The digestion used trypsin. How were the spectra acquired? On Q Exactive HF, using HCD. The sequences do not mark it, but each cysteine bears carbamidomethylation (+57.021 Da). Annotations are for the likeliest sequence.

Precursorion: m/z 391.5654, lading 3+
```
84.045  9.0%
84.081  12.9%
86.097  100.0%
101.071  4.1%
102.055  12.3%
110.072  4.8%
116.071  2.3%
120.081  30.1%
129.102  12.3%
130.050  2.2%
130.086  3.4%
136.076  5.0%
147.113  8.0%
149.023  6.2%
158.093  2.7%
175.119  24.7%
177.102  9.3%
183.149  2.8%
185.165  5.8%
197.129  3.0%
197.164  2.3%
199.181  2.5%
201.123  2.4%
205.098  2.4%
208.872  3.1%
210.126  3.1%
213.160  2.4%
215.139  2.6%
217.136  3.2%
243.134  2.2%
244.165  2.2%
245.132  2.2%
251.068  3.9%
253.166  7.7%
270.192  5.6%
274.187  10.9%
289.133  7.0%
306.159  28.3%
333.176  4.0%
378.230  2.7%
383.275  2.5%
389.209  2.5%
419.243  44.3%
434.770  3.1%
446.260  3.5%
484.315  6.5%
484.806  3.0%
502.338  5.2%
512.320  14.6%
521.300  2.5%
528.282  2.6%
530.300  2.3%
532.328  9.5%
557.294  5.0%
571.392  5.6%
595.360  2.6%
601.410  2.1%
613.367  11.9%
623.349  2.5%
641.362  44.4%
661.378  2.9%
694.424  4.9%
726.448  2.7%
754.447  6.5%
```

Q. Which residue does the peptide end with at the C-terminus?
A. It is arginine (R).

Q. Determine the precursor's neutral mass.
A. Applying (m/z − 1.00728) × 3 yields 1171.674 Da.

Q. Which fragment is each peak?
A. immonium L/I = 86.097 | b5 = 641.362 | y3 = 419.243 | y2 = 306.159 | y1 = 175.119 | b4 = 512.320 | immonium E = 102.055 | a5 = 613.367 | y4 = 532.328 | immonium E-H2O = 84.045 | b2-NH3 = 253.166 | y2-NH3 = 289.133 | b6 = 754.447 | b2 = 270.192 | internal IM-CO = 217.136 | y3++ = 210.126 | a6 = 726.448 | y1-NH3 = 158.093 | internal LE-CO = 215.139 | y8-H2O++ = 521.300 | b5-H2O = 623.349 | b3 = 383.275 | y8++ = 530.300 | internal LE = 243.134 | internal IM = 245.132

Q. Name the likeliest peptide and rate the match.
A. IRLEEIIMR
Chance of being right: 99%
Probably mixed in: KLFLVQLGEK (3+), giving y1 = 147.113 | y3 = 333.176 | y4 = 446.260 | b4 = 502.338 | b5 = 601.410